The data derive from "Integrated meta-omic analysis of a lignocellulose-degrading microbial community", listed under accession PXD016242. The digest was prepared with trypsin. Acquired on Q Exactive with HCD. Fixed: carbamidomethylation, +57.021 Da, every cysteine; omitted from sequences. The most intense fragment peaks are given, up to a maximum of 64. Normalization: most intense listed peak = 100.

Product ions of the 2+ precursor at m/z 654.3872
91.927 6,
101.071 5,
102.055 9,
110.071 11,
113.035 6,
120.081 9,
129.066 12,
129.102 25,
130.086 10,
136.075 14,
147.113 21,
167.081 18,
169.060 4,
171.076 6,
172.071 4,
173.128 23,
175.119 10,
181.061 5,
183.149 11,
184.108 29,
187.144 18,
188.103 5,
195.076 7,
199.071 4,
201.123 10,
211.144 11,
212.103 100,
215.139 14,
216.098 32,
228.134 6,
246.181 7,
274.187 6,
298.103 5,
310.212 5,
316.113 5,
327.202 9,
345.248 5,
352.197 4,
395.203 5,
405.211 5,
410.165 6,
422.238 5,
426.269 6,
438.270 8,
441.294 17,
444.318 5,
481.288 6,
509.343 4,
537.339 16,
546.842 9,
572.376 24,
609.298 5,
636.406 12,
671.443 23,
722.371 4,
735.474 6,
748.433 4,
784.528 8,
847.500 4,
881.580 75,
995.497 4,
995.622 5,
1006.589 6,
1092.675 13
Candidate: TNPNPLVGAVVVK - 99%
Elemental formula: C59H102N16O17 | Calculated monoisotopic mass: 1306.7609 Da | Error: -0.8 ppm | Share of listed intensity explained: 44% | Backbone bonds with an ion: 10 of 12 | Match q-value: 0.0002 | Protein match: Riboflavin biosynthesis protein RibD (Cthe_0104, A3DBL6) | Residues: 22-34 | Taxon: Acetivibrio thermocellus
Peak assignments:
129.102	y(1)-18
130.086	y(1)-17
147.113	y(1)
188.103	a(2)
199.071	b(2)-17
216.098	b(2)
228.134	VGA internal
246.181	y(2)
310.212	PLV internal
327.202	VGAV internal
345.248	y(3)
410.165	b(4)-17
422.238	PNPL internal
438.270	PLVGA internal
441.294	y(9)^2+
444.318	y(4)
537.339	PLVGAV internal
546.842	y(11)^2+
572.376	y(6)
671.443	y(7)
784.528	y(8)
881.580	y(9)
995.622	y(10)
1092.675	y(11)